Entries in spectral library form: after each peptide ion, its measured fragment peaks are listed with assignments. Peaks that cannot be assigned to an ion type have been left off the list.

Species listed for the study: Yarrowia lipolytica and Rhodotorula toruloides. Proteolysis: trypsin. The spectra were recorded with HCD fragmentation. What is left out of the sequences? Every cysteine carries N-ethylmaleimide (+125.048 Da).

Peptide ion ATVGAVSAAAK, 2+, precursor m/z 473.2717
129.102	6	y1-H2O
145.097	16	a2
147.112	6	y1
155.081	6	b2-H2O
157.097	4	int. VG
173.092	18	b2
218.150	5	y2
228.134	4	int. VGA
254.150	15	b3-H2O
289.187	4	y3
329.182	4	b4
382.207	3	b5-H2O
387.229	9	y9++
447.255	12	y5
546.324	18	y6
617.361	16	y7
674.383	100	y8
773.451	42	y9
ID confidence: 99%